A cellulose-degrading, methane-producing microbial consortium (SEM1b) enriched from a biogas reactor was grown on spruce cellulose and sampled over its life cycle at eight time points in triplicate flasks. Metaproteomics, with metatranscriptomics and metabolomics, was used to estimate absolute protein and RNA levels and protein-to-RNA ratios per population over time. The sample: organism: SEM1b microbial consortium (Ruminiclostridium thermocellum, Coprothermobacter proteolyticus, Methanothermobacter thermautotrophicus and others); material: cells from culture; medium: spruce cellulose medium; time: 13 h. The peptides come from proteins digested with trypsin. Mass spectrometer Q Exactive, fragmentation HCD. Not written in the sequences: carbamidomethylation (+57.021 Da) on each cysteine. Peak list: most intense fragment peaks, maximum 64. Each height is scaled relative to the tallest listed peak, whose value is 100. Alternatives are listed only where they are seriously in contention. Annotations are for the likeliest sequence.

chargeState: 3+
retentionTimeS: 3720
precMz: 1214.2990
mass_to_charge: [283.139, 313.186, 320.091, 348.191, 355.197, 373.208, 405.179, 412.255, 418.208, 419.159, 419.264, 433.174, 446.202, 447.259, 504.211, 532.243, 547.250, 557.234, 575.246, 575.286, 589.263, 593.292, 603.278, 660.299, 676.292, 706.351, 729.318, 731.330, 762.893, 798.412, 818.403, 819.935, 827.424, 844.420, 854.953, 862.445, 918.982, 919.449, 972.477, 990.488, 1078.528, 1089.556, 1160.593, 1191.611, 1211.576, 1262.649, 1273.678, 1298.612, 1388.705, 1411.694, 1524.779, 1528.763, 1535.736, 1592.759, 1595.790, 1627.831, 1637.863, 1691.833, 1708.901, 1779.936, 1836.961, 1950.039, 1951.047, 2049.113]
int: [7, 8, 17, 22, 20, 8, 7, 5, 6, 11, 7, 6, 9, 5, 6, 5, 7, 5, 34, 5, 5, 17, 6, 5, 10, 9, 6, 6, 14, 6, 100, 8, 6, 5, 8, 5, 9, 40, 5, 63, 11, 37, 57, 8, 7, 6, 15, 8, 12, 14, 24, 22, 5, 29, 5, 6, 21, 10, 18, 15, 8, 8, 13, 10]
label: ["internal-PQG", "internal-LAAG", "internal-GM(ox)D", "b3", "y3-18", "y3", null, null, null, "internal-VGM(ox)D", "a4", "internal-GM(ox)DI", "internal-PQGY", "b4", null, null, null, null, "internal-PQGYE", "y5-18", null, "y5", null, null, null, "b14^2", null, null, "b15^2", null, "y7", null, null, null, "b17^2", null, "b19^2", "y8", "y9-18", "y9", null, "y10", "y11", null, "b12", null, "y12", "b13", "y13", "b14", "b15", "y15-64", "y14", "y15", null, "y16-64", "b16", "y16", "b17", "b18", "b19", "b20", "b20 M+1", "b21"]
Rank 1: LAYVGDGNNVAHSLLLAAGLVGM(ox)DIAVATPQGYEPK
ID confidence: 99%
Elemental formula: C162H258N42O51S
Precursor mass error: +4.0 ppm
Matched intensity: 85%
Cleavages seen: 22 of 35
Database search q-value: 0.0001
Species: Coprothermobacter proteolyticus
Order not shown by the fragments: L1-Y3, G5-H12, P30-Q31, G32-Y33, E34-K36